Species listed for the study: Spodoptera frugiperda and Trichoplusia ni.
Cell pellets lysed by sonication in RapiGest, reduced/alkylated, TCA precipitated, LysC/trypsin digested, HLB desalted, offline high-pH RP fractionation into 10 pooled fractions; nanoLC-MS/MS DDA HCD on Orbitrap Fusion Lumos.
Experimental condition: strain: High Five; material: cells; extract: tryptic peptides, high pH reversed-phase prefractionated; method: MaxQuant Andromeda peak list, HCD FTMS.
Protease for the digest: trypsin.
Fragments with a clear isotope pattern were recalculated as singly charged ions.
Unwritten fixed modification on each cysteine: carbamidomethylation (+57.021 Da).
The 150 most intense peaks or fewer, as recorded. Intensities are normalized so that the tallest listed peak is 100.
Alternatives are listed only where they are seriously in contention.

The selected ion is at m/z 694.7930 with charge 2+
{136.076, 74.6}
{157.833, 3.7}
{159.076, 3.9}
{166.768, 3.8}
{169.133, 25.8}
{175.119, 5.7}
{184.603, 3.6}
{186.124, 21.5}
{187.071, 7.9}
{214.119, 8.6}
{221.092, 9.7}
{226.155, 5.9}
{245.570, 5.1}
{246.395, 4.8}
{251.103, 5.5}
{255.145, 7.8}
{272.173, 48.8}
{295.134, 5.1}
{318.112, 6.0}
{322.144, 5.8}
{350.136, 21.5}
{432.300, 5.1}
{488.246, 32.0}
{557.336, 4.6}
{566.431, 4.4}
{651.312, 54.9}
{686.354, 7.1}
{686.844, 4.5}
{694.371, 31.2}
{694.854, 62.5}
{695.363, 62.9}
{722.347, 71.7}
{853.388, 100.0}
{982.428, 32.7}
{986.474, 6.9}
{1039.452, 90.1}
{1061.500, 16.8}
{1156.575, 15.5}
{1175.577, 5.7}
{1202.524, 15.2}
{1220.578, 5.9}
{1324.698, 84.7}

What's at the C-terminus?
Arginine (R).

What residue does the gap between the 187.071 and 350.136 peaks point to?
Observed difference: 163.065. Matching residue: tyrosine (Y). Residue mass: 163.063.

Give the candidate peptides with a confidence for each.
ADYGEMAYSEPR (confidence 99%)

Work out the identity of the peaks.
853.388 = y7; 1039.452 = y9; 136.076 = Y immonium; 722.347 = y6; 651.312 = y5; 272.173 = y2; 982.428 = y8; 488.246 = y4; 350.136 = b3; 1202.524 = y10; 221.092 = int YG; 187.071 = b2; 255.145 = y2-NH3; 318.112 = int GEM; 322.144 = a3; 175.119 = y1; 251.103 = int YS; 159.076 = a2

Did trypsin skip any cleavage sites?
None were missed.

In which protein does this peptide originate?
CLK4-associating serine/arginine rich protein isoform X1 (LOC113495592, A0A7E5VPU7, Trichoplusia ni), residues 662 to 673.